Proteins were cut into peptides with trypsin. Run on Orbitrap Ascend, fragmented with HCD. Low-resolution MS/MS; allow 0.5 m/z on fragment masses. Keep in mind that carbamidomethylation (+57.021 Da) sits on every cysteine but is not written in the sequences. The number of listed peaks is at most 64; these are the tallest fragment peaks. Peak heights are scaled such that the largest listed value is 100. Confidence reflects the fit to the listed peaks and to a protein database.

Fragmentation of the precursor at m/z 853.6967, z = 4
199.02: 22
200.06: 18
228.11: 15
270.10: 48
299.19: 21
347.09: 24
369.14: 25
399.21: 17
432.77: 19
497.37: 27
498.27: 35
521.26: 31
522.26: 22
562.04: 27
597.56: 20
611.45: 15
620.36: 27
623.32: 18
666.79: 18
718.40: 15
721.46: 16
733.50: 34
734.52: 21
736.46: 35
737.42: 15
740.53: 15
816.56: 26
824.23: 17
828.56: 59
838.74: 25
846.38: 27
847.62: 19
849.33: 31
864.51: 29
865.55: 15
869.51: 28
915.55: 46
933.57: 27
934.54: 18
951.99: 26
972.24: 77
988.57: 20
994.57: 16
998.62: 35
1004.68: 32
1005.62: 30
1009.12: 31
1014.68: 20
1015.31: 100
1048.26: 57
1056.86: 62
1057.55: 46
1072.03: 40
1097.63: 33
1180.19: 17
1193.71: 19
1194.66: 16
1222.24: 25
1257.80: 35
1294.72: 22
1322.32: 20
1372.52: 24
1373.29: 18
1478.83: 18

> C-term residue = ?
Arginine, symbol R.

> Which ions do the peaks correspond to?
399.21 y3 +TLR[+10.0083], 611.45 y5 +IV, 740.53 y6 +E, 869.51 y7 +E, 998.62 y8 +E, 1097.63 y9 +V, 1222.24 y20^2+, 1257.80 y21^2+ +A, 1322.32 y22^2+ +E, 915.55 y23^3+ +T, 1015.31 y26^3+ +EGL, 1048.26 y27^3+ +V, 1072.03 y28^3+ +A, 199.02 b2 +TP, 270.10 b3 +A, 369.14 b4 +V, 498.27 b5 or y4, 972.24 y25^3+ or b26^3+, 849.33 precursor-H2O^4+

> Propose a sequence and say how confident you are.
1. TPAVEGLTEAEEEELR[+10.0083]AELTK[+8.0142]VEEEIVTLR[+10.0083] [0.99]

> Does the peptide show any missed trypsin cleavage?
No missed cleavages.

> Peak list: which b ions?
b2, b3 and b4.

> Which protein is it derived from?
Tumor protein D54 (TPD52L2, O43399), residues 35 to 64.

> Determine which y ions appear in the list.
y3, y5, y6, y7, y8, y9, y20, y21, y22, y23, y26, y27 and y28.